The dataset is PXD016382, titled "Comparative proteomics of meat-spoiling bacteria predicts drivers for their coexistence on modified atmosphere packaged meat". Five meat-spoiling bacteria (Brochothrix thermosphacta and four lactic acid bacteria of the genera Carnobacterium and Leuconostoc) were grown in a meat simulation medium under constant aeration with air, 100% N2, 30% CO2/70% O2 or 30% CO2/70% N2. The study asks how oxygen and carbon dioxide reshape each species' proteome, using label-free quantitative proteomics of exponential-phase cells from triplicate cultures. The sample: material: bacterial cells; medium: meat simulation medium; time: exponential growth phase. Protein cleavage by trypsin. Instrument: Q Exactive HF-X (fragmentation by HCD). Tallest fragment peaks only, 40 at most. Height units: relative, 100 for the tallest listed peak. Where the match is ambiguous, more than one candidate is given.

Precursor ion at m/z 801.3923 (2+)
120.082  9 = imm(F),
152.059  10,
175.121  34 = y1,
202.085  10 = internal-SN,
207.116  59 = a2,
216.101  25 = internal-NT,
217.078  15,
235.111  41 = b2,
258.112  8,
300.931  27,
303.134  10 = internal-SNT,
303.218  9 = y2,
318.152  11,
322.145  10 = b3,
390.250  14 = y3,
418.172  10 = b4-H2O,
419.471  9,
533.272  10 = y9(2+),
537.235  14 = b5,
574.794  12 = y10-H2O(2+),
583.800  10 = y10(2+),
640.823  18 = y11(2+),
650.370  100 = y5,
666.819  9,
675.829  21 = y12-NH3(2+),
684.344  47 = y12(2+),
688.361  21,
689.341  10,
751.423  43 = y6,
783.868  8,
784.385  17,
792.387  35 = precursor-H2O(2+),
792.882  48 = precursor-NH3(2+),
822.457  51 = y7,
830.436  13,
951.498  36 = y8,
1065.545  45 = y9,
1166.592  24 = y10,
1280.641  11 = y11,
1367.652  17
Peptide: SFSNTNEATPYSKR
ID confidence: almost certain, 99%
Runners-up: none
Modifications: none
Monoisotopic mass: 1600.7481 Da
Share of listed intensity explained: 81%
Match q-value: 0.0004
Source protein: Cell division protein FtsZ (ftsZ, A0AAW8R9A9)
Location: 333-346
Taxon: Carnobacterium divergens
Order not shown by the fragments: S1-F2, P10-Y11